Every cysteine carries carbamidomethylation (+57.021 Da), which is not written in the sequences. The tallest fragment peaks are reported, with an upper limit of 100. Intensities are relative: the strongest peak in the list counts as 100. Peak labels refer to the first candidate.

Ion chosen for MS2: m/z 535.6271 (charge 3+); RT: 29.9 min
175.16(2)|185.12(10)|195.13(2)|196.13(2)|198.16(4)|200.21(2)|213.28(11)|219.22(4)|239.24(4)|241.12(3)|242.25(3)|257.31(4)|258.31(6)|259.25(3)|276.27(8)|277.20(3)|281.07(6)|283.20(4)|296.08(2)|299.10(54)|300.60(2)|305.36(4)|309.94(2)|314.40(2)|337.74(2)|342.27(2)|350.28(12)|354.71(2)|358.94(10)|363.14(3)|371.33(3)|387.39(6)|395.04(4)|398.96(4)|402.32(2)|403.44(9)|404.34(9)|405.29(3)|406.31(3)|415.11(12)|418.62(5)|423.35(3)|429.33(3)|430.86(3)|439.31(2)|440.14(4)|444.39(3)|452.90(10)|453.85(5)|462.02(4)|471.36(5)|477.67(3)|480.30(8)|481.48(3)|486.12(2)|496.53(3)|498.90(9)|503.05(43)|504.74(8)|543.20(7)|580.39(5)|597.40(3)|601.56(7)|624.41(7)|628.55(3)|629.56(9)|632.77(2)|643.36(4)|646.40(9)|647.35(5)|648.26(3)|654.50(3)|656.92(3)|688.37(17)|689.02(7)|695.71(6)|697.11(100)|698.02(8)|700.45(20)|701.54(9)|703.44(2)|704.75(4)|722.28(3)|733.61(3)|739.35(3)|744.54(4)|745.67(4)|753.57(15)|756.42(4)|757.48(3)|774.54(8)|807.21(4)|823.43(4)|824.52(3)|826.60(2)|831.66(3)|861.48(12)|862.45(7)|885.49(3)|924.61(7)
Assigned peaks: 276.27 is y2, 646.40 is y5, 774.54 is y6, 861.48 is y7, 697.11 is y11 2+, 753.57 is y12 2+, 503.05 is y12 3+, 213.28 is b2, 597.40 is b5, 299.10 is b5 2+, 744.54 is b6, 831.66 is b7, 862.45 is y7 M+1
Putative IDs:
1) VLKQQFSQQLEEK, secure
Modifications: none
Calculated monoisotopic mass: 1603.8570 Da
Mass error: +1.6 ppm
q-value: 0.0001
Stretches of unproven order: K3-Q5, Q9-E11, E12-K13

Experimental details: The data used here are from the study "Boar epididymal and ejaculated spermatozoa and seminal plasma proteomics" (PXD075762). The sample was prepared from Sus scrofa domesticus. Sample conditions: strain: Pietrain; material: epididymal spermatozoa; health: mature fertile; fraction: gel band 14; extract: SDS extraction, SDS-PAGE in-gel tryptic digest. The proteins had been digested by trypsin. Instrument: LTQ Orbitrap Velos, CID. Low-resolution MS/MS; allow 0.5 m/z on fragment masses.